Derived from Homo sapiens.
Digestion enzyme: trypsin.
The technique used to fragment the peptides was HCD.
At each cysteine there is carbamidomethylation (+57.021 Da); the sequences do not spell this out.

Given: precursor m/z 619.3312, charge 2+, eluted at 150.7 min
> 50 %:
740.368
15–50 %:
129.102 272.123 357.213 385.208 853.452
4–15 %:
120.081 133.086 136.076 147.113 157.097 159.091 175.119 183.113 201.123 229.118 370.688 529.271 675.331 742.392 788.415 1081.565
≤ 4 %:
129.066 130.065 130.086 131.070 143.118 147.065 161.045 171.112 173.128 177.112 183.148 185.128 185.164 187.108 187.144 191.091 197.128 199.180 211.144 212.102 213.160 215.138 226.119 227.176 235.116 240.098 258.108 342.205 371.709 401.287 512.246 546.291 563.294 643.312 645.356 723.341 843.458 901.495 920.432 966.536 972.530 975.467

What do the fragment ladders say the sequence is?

In neutral form, the 2+ precursor at m/z 619.3312 has a mass of 1236.648 Da.

The y series is read from the C-terminus and starts from water plus a proton (19.018):
y1 175.119: +156.101 = R
y ion 529.271: +354.152 = an unread stretch
y ion 643.312: +114.041 = N
y ion 740.368: +97.056 = P
y ion 853.452: +113.084 = L/I
y ion 966.536: +113.084 = L/I
y ion 1081.565: +115.029 = D
Subtracting the last y ion from MH+: 156.09 = a gap that may be R, or G + V (this step gives no order)

b ions read from the N-terminal end; the starting point is a proton (1.007):
b ion 157.097: +156.090 = a gap that may be R, or G + V (this step gives no order)
b ion 272.123: +115.026 = D
b ion 385.208: +113.085 = L/I

From these steps alone: [gap 156.090]DLLPN[gap 354.152]R. Mass does not tell L from I, so L stands for either.

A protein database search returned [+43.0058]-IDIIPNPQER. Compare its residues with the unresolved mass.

156.090 = [+43.0058]-I (calculated 156.090)
354.152 = PQE (calculated 354.154)
The whole peptide comes to 1236.646 Da, against 1236.648 measured.

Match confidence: very likely, 85%
Annotation:
* 175.119 = y1
* 529.271 = y4
* 643.312 = y5
* 740.368 = y6
* 370.688 = y6++
* 853.452 = y7
* 966.536 = y8
* 1081.565 = y9
* 157.097 = b1
* 272.123 = b2
* 385.208 = b3
* 512.246 = y4-NH3
* 723.341 = y6-NH3
* 129.102 = a1
* 357.213 = a3
* 183.148 = int(IP-CO)
* 199.180 = int(II-CO)
* 201.123 = int(DI-CO)
* 211.144 = int(IP)
* 212.102 = int(PN)
* 226.119 = int(PQ)
* 227.176 = int(II)
* 229.118 = int(DI)
* 240.098 = int(QE-H2O)
* 258.108 = int(QE)
* 342.205 = int(DII)